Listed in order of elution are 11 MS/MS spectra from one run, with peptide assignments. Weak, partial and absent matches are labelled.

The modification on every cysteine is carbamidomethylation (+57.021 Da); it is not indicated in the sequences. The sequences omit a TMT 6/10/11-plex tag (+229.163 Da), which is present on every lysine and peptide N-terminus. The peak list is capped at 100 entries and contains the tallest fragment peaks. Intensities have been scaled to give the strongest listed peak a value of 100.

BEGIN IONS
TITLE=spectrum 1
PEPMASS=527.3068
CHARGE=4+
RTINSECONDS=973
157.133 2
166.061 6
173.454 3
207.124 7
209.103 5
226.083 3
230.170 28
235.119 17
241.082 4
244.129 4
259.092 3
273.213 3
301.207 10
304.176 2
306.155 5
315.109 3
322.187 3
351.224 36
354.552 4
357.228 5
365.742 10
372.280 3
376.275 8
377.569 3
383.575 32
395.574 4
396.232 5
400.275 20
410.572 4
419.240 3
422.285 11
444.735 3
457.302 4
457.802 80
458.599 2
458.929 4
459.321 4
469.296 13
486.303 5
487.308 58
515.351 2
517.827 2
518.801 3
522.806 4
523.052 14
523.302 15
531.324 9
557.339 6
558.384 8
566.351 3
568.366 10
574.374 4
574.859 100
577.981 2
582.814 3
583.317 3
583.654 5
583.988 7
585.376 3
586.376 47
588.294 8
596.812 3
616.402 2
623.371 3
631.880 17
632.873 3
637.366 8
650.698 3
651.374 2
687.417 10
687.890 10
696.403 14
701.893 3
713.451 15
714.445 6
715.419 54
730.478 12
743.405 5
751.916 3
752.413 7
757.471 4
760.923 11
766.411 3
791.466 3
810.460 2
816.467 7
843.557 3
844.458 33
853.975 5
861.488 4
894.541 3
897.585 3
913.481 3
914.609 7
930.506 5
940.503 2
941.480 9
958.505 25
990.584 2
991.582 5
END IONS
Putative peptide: AVSVEENPHAIPTRK
Reliability: confident
Elemental formula: C87[13C]8H158N24[15N]2O27
Share of listed intensity explained: 81%
Backbone bonds with an ion: 12 of 14
Peak assignments: y(1) +K at 376.275; y(4) +PTR at 730.478; y(4)²⁺ at 365.742; y(5) +I at 843.557; y(5)²⁺ at 422.285; y(6)²⁺ +A at 457.802; y(7)³⁺ +H at 351.224; y(8)²⁺ +P at 574.859; y(8)³⁺ at 383.575; y(9)²⁺ +N at 631.880; y(10)²⁺ +E at 696.403; y(11)²⁺ +E at 760.923; y(12)²⁺ +V at 810.460; y(13)²⁺ +S at 853.975; b(1) +A at 301.207; b(2) +V at 400.275; b(3) +S at 487.308; b(4) +V at 586.376; b(5) +E at 715.419; b(6) +E at 844.458; b(7) +N at 958.505; b(9)²⁺ +PH at 596.812; y(2)-NH3 at 515.351; y(3)-NH3 at 616.402; y(4)-NH3 at 713.451; y(4)-NH3²⁺ at 357.228; y(8)-NH3²⁺ at 566.351; y(9)-NH3²⁺ at 623.371; y(10)-NH3²⁺ at 687.890; y(11)-H2O²⁺ at 751.916; y(11)-NH3²⁺ at 752.413; b(3)-H2O at 469.296; b(4)-H2O at 568.366; b(7)-NH3 at 941.480; b(9)-NH3²⁺ at 588.294; a(1) at 273.213; a(2) at 372.280; a(4) at 558.384; a(6) at 816.467; a(7) at 930.506; precursor-H2O⁴⁺ at 522.806; precursor-NH3⁴⁺ at 523.052; int. PH-CO at 207.124; int. HA at 209.103; int. PH at 235.119; int. EE-H2O at 241.082; int. EE at 259.092; int. PHA at 306.155; int. HAI at 322.187; int. PHAI at 419.240; tag ion at 230.170; precursor-NH3⁴⁺ M+1 at 523.302

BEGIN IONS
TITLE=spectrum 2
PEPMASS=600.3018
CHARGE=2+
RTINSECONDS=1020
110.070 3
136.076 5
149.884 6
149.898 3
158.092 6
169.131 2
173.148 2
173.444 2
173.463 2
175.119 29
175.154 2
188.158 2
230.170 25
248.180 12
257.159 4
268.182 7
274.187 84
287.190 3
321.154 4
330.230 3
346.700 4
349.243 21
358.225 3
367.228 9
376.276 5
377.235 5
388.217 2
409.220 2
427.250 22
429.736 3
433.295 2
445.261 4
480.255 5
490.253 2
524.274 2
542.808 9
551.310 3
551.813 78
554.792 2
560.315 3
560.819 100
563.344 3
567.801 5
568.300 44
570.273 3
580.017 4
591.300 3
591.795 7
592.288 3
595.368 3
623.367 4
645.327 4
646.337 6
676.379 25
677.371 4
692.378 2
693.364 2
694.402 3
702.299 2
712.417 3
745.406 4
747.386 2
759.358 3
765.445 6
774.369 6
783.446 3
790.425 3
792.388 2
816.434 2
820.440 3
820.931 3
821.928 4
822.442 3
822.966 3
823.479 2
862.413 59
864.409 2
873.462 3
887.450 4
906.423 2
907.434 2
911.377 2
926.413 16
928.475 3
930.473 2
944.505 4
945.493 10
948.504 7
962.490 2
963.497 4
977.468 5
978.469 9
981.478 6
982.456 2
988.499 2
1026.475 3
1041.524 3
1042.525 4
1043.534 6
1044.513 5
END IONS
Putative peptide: FM(ox)GETDVR
Reliability: fairly confident
Elemental formula: C48[13C]4H83N12[15N]O17S
Share of listed intensity explained: 37%
Backbone bonds with an ion: 4 of 7
Peak assignments: y(1) +R at 175.119; y(2) +V at 274.187; b(1) +F at 377.235; b(2) +M(ox) at 524.274; b(6) at 926.413; y(1)-NH3 at 158.092; y(2)-NH3 at 257.159; y(7)-CH4SO at 759.358; b(4)-CH4SO at 646.337; b(5)-CH4SO at 747.386; b(6)-CH4SO at 862.413; a(1) at 349.243; precursor-CH4SO²⁺ at 568.300; precursor-H2O²⁺ at 591.300; tag ion at 230.170

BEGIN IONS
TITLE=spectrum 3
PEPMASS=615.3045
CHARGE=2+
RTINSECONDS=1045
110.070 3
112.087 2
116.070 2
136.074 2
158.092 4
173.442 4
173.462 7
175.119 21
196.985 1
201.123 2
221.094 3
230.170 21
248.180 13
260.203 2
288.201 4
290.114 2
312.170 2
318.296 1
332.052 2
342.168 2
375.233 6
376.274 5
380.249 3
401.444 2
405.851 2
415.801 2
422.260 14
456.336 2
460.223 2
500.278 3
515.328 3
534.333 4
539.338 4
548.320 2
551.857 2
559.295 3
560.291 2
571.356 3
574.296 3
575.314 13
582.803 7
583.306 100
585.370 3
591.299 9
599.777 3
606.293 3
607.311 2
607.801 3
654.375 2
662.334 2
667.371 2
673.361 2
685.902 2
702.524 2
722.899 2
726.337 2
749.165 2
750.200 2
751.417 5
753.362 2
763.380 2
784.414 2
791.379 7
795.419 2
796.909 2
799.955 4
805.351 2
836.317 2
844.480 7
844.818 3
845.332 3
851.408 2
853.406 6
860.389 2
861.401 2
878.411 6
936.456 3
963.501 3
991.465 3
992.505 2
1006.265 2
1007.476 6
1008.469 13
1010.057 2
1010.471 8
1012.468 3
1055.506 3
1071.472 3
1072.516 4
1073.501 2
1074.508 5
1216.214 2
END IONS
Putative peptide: M(ox)YDAESLR
Reliability: fairly confident
Elemental formula: C49[13C]4H85N12[15N]O18S
Share of listed intensity explained: 46%
Backbone bonds with an ion: 6 of 7
Peak assignments: y(1) +R at 175.119; y(2) +L at 288.201; y(3) +S at 375.233; y(5) +AE at 575.314; y(7) +YD at 853.406; b(4) at 726.337; b(7) +ESL at 1055.506; y(1)-NH3 at 158.092; b(3)-CH4SO at 591.299; b(4)-CH4SO at 662.334; b(5)-CH4SO at 791.379; b(6)-CH4SO at 878.411; precursor-CH4SO²⁺ at 583.306; precursor-H2O²⁺ at 606.293; R-NH3 immonium at 112.087; Y immonium at 136.074; tag ion at 230.170

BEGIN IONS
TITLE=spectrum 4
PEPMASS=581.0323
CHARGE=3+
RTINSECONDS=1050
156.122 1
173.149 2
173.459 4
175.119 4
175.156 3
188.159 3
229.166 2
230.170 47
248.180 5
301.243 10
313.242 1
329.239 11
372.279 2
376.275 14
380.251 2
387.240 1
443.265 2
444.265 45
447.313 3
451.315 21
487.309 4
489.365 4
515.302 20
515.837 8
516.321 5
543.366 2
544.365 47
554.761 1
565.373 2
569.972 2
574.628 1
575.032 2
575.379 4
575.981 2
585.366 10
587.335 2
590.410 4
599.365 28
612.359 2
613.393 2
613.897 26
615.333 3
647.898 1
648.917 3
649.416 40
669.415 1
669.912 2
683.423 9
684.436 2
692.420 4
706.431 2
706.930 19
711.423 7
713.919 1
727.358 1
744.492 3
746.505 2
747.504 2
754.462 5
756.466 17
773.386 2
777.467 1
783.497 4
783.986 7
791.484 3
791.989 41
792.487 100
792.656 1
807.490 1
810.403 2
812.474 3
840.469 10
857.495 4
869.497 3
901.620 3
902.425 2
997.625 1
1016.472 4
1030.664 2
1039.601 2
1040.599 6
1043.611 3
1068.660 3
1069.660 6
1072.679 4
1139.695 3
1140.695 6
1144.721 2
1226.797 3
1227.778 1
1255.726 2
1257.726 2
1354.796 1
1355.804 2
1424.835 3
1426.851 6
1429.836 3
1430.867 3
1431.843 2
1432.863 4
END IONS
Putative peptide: VDAPVEKPAK
Reliability: confident
Elemental formula: C71[13C]12H140N15[15N]3O21
Share of listed intensity explained: 51%
Backbone bonds with an ion: 9 of 9
Peak assignments: y(1) +K at 376.275; y(2) +A at 447.313; y(3) +P at 544.365; y(4) +K at 901.620; y(4)²⁺ at 451.315; y(5) +E at 1030.664; y(5)²⁺ at 515.837; y(6)²⁺ +V at 565.373; y(7) +P at 1226.797; y(7)²⁺ at 613.897; y(8)²⁺ +A at 649.416; y(9)²⁺ +D at 706.930; b(1) +V at 329.239; b(2) +D at 444.265; b(3) +A at 515.302; b(4) +P at 612.359; b(5) +V at 711.423; b(6) +E at 840.469; b(7)²⁺ +K at 599.365; b(8)²⁺ +P at 647.898; a(1) at 301.243; a(3) at 487.309; a(6) at 812.474; precursor-H2O³⁺ at 575.032; tag ion at 230.170

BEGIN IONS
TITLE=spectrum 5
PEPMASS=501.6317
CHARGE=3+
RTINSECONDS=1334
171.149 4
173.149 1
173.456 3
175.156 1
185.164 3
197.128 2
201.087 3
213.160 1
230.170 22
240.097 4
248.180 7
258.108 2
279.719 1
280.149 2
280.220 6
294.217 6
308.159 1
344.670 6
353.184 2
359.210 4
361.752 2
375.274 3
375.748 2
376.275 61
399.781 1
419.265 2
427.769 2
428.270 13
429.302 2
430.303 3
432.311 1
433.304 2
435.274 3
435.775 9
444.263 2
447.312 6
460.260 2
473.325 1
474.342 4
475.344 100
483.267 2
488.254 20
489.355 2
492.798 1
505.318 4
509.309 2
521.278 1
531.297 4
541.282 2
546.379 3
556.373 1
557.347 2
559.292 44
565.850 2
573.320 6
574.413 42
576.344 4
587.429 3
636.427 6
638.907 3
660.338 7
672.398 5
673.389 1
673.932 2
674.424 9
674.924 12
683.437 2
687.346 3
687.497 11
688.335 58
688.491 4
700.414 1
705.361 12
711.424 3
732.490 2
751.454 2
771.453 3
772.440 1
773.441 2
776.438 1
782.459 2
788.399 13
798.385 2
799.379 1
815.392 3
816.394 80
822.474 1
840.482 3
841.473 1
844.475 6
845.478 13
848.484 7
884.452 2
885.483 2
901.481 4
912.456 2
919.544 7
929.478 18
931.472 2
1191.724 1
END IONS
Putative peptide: EEAEQLVVK
Reliability: confident
Elemental formula: C61[13C]8H117N13[15N]2O21
Share of listed intensity explained: 66%
Backbone bonds with an ion: 8 of 8
Peak assignments: y(1) +K at 376.275; y(2) +V at 475.344; y(3) +V at 574.413; y(4) +L at 687.497; b(1) +E at 359.210; b(2) +E at 488.254; b(3) +A at 559.292; b(4) +E at 688.335; b(5) +Q at 816.394; b(6) +L at 929.478; b(3)-H2O at 541.282; b(5)-H2O at 798.385; b(6)-NH3 at 912.456; a(2) at 460.260; a(3) at 531.297; a(4) at 660.338; a(5) at 788.399; a(6) at 901.481; int. LV-CO at 185.164; int. EA at 201.087; int. LV at 213.160; int. EQ-H2O at 240.097; int. EQ at 258.108; tag ion at 230.170

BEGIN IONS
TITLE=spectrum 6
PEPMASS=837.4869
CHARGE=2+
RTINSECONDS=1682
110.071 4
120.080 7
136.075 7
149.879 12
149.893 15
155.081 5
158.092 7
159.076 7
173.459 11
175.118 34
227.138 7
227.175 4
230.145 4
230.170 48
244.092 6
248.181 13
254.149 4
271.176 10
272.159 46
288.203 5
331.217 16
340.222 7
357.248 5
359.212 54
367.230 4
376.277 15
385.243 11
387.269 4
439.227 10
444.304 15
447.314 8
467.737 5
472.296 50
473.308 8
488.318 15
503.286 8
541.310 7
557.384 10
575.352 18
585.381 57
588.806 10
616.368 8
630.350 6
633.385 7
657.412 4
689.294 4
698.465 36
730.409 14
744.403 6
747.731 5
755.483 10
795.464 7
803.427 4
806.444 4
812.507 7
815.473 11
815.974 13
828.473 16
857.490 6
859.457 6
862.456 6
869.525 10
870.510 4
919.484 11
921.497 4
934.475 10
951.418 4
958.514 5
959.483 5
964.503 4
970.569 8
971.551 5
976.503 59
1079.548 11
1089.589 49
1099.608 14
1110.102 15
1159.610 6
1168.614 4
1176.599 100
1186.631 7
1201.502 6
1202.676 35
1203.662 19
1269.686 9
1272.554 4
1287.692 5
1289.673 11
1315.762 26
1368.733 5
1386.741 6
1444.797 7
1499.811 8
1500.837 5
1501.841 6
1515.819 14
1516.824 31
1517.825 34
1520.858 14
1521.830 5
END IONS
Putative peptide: ELLLGGGTESTVLR
Reliability: confident
Elemental formula: C70[13C]4H129N18[15N]O24
Share of listed intensity explained: 50%
Backbone bonds with an ion: 13 of 13
Peak assignments: y(1) +R at 175.118; y(2) +L at 288.203; y(3) +V at 387.269; y(4) +T at 488.318; y(5) +S at 575.352; y(8) +GTE at 862.456; y(9) +G at 919.484; y(10) +G at 976.503; y(11) +L at 1089.589; y(12) +L at 1202.676; y(13) +L at 1315.762; b(1) +E at 359.212; b(2) +L at 472.296; b(3) +L at 585.381; b(4) +L at 698.465; b(5) +G at 755.483; b(6) +G at 812.507; b(7) +G at 869.525; b(8) +T at 970.569; b(9) +E at 1099.608; b(10) +S at 1186.631; b(11) +T at 1287.692; b(12) +V at 1386.741; y(1)-NH3 at 158.092; y(2)-NH3 at 271.176; y(10)-NH3 at 959.483; b(11)-H2O at 1269.686; b(12)-H2O at 1368.733; a(1) at 331.217; a(2) at 444.304; a(3) at 557.384; precursor-H2O²⁺ at 828.473; int. GT at 159.076; int. LL at 227.175; tag ion at 230.170

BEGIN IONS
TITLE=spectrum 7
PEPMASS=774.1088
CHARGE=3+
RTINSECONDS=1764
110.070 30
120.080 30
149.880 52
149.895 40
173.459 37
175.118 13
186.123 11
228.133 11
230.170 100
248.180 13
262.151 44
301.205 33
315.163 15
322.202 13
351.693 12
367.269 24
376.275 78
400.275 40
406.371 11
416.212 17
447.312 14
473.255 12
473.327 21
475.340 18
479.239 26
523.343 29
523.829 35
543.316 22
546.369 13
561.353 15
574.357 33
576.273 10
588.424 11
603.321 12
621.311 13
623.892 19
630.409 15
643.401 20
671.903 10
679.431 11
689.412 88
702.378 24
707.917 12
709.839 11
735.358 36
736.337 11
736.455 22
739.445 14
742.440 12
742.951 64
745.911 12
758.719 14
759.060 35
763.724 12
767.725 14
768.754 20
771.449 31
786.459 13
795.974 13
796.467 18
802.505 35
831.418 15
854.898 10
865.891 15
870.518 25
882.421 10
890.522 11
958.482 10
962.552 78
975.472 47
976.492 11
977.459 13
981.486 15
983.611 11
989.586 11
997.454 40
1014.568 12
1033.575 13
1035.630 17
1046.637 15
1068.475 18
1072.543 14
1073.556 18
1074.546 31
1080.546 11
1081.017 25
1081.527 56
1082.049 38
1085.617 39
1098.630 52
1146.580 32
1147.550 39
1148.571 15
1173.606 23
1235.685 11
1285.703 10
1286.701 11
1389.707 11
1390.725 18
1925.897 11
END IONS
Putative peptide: LTAQQVLDHPWIQNAK
Reliability: tentative
Lower-ranked matches: LTAQQVLDHPWLQNAK [tentative]
The sequence fits with Ile and with Leu.
Peak assignments under the best match: y(1) +K at 376.275; y(2) +A at 447.312; y(3) +N at 561.353; y(4) +Q at 689.412; y(5) +I at 802.505; y(7) +PW at 1085.617; y(7)²⁺ at 543.316; b(4) at 643.401; b(5) +Q at 771.449; b(6) +V at 870.518; b(7) +L at 983.611; b(8) +D at 1098.630; b(9) +H at 1235.685; H immonium at 110.070; tag ion at 230.170

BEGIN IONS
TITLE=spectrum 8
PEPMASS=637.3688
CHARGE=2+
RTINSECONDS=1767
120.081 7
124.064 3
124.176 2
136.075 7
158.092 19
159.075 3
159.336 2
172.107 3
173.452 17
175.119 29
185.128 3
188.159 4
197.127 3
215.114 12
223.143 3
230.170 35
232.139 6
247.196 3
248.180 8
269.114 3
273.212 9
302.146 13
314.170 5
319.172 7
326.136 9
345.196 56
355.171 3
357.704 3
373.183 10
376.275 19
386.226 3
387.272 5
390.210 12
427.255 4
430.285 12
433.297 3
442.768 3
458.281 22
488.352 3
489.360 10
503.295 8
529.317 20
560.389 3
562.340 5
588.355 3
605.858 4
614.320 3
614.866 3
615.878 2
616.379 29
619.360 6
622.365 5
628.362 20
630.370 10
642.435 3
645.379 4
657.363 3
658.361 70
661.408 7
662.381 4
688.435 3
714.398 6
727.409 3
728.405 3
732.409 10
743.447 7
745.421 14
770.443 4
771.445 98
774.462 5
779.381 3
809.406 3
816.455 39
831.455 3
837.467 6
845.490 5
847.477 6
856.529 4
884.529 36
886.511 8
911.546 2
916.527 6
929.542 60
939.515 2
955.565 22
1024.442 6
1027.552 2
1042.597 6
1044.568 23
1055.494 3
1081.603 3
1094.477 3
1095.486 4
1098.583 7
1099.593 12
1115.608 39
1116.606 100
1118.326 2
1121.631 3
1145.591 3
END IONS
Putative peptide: DIAELIASGR
Reliability: confident
Elemental formula: C52[13C]4H97N14[15N]O18
Share of listed intensity explained: 59%
Backbone bonds with an ion: 9 of 9
Peak assignments: y(1) +R at 175.119; y(2) +G at 232.139; y(3) +S at 319.172; y(4) +A at 390.210; y(5) +I at 503.295; y(6) +L at 616.379; y(7) +E at 745.421; y(8) +A at 816.455; y(9) +I at 929.542; b(1) +D at 345.196; b(2) +I at 458.281; b(3) +A at 529.317; b(4) +E at 658.361; b(5) +L at 771.445; b(6) +I at 884.529; b(7) +A at 955.565; b(8) +S at 1042.597; y(1)-NH3 at 158.092; y(2)-NH3 at 215.114; y(3)-NH3 at 302.146; y(4)-NH3 at 373.183; y(7)-H2O at 727.409; b(9)-H2O at 1081.603; a(2) at 430.285; a(4) at 630.370; a(5) at 743.447; a(6) at 856.529; precursor-H2O²⁺ at 628.362; int. AS at 159.075; int. IA at 185.128; int. IAE at 314.170; int. IAEL at 427.255; tag ion at 230.170
Looks chimeric with: LVTVEDIVR [z=2] - y(3) at 387.272; b(4) at 642.435; y(7) at 831.455; b(6) at 886.511

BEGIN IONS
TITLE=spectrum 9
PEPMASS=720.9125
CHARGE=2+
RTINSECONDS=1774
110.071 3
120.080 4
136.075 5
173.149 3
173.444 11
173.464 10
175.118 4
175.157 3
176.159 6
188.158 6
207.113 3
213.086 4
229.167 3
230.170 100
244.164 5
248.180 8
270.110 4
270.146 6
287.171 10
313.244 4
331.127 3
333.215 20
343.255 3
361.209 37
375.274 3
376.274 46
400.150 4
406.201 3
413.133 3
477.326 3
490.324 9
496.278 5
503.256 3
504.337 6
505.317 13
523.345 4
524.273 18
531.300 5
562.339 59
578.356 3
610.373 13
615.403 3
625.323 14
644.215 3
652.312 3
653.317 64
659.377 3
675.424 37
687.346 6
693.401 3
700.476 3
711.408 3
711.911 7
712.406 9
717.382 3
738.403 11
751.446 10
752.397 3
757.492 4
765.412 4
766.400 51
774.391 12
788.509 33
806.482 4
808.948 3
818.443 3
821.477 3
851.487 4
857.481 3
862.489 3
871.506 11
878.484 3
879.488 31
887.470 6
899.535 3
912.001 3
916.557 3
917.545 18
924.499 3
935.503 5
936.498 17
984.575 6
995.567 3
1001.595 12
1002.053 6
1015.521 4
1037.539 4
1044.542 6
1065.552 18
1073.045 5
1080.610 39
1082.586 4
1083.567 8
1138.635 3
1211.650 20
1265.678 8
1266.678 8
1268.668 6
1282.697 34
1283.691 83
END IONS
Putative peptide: MYELLGEK
Reliability: confident
Elemental formula: C60[13C]8H111N11[15N]2O18S
Share of listed intensity explained: 57%
Backbone bonds with an ion: 7 of 7
Peak assignments: y(1) +K at 376.274; y(2) +E at 505.317; y(3) +G at 562.339; y(4) +L at 675.424; y(5) +L at 788.509; y(6) +E at 917.545; y(7) +Y at 1080.610; b(1) +M at 361.209; b(2) +Y at 524.273; b(3) +E at 653.317; b(4) +L at 766.400; b(5) +L at 879.488; b(6) +G at 936.498; b(7) +E at 1065.552; y(6)-H2O at 899.535; a(1) at 333.215; a(2) at 496.278; a(3) at 625.323; a(4) at 738.403; a(5) at 851.487; precursor-H2O²⁺ at 711.911; Y immonium at 136.075; tag ion at 230.170; precursor-H2O²⁺ M+1 at 712.406

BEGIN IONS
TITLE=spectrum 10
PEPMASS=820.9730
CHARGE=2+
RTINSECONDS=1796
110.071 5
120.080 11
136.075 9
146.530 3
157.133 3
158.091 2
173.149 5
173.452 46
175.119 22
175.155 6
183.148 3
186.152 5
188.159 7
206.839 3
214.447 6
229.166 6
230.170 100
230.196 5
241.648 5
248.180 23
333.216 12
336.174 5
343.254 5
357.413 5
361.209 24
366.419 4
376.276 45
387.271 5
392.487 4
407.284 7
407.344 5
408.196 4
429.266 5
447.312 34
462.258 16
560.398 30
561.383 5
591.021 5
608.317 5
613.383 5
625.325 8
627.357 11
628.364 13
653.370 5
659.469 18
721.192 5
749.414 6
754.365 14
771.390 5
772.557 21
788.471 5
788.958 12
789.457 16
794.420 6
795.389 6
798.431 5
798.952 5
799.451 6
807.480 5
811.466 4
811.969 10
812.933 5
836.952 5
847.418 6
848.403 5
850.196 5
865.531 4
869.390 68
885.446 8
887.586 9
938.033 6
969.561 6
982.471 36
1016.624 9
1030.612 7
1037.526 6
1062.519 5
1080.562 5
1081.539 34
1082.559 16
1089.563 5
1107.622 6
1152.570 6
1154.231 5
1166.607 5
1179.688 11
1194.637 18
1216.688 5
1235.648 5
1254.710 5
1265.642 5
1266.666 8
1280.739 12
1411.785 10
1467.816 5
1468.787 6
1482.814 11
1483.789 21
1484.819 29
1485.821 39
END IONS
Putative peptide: MTYEDLVIAK
Reliability: confident
Elemental formula: C69[13C]8H127N13[15N]2O21S
Share of listed intensity explained: 47%
Backbone bonds with an ion: 9 of 9
Peak assignments: y(1) +K at 376.276; y(2) +A at 447.312; y(3) +I at 560.398; y(4) +V at 659.469; y(5) +L at 772.557; y(6) +D at 887.586; y(7) +E at 1016.624; y(8) +Y at 1179.688; y(9) +T at 1280.739; b(1) +M at 361.209; b(2) +T at 462.258; b(3) +Y at 625.325; b(4) +E at 754.365; b(5) +D at 869.390; b(6) +L at 982.471; b(7) +V at 1081.539; b(8) +I at 1194.637; b(9) +A at 1265.642; a(1) at 333.216; precursor-H2O²⁺ at 811.969; Y immonium at 136.075; tag ion at 230.170

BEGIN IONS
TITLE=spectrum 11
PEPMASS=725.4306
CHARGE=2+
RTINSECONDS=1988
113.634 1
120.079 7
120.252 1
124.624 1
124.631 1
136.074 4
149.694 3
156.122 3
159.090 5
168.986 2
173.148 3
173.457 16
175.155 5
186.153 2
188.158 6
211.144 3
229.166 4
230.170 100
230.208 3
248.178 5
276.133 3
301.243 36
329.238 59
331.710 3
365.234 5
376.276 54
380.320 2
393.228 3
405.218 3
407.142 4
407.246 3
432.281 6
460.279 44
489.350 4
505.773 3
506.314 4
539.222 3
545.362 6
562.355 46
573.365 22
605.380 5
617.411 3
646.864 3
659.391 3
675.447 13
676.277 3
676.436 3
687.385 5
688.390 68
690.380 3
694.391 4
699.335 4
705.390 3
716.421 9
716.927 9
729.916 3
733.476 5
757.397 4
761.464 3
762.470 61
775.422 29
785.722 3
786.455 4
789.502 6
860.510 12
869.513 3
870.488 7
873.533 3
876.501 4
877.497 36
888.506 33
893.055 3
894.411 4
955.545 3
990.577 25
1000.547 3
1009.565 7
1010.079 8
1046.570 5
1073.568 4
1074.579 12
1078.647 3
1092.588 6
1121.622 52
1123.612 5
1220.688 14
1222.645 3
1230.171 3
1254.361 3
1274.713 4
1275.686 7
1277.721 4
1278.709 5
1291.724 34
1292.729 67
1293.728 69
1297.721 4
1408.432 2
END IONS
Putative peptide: VMIDSLWK
Reliability: confident
Elemental formula: C62[13C]8H114N12[15N]2O16S
Share of listed intensity explained: 61%
Backbone bonds with an ion: 7 of 7
Peak assignments: y(1) +K at 376.276; y(2) +W at 562.355; y(4) +SL at 762.470; y(5) +D at 877.497; y(6) +I at 990.577; y(7) +M at 1121.622; b(1) +V at 329.238; b(2) +M at 460.279; b(3) +I at 573.365; b(4) +D at 688.390; b(5) +S at 775.422; b(6) +L at 888.506; b(7) +W at 1074.579; b(6)-H2O at 870.488; a(1) at 301.243; a(2) at 432.281; a(3) at 545.362; a(6) at 860.510; precursor-H2O²⁺ at 716.421; W immonium at 159.090; tag ion at 230.170; precursor-H2O²⁺ M+1 at 716.927

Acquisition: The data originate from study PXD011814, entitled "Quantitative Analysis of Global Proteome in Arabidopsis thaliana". Source organism: Arabidopsis thaliana. Conditions of this sample: material: seedling. Proteins were proteolysed with trypsin. Setup: Q Exactive, HCD.